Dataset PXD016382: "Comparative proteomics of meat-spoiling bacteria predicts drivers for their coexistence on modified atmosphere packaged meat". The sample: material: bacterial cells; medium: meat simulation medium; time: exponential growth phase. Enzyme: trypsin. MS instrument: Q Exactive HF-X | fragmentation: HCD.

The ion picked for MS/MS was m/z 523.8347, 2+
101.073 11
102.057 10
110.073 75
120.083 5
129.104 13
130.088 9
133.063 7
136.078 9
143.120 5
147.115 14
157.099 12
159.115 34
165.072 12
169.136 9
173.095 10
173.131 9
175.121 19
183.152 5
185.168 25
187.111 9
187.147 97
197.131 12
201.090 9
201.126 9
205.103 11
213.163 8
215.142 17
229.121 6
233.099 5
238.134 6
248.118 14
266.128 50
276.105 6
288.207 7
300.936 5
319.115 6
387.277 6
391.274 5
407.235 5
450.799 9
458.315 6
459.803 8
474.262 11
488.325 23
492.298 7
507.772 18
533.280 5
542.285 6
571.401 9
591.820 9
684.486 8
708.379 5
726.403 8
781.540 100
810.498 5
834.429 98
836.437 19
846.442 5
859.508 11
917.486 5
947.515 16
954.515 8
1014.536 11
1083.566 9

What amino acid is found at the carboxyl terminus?
Arginine, symbol R.

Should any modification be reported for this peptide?
No, none to report.

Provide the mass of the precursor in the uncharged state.
M = (m/z − 1.00728) × 2 = 1045.655 Da.

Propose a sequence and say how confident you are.
AGHPLLLIGR, very strong

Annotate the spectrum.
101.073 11 a2+
102.057 10 ?
110.073 75 imm. H
120.083 5 ?
129.104 13 ?
130.088 9 ?
133.063 7 ?
136.078 9 ?
143.120 5 ?
147.115 14 ?
157.099 12 ?
159.115 34 ?
165.072 12 ?
169.136 9 ?
173.095 10 ?
173.131 9 ?
175.121 19 y1+
183.152 5 ?
185.168 25 ?
187.111 9 ?
187.147 97 ?
197.131 12 ?
201.090 9 ?
201.126 9 ?
205.103 11 ?
213.163 8 ?
215.142 17 ?
229.121 6 ?
233.099 5 ?
238.134 6 a3+
248.118 14 b3-H2O+
266.128 50 b3+
276.105 6 ?
288.207 7 ?
300.936 5 ?
319.115 6 ?
387.277 6 ?
391.274 5 y7++
407.235 5 ?
450.799 9 ?
458.315 6 y4+
459.803 8 y8++
474.262 11 ?
488.325 23 ?
492.298 7 ?
507.772 18 ?
533.280 5 ?
542.285 6 ?
571.401 9 y5+
591.820 9 ?
684.486 8 y6+
708.379 5 ?
726.403 8 ?
781.540 100 y7+
810.498 5 ?
834.429 98 ?
836.437 19 ?
846.442 5 ?
859.508 11 ?
917.486 5 ?
947.515 16 ?
954.515 8 ?
1014.536 11 ?
1083.566 9 ?
Apparently also in the isolation window: M[Oxidation]QLVEDLYRPYK, 3+, precursor 524.28. Ions: y1+ 147.115, b2+ 276.105, y3+ 407.235, y5+ 726.403, y7+ 954.515, y8+ 1083.566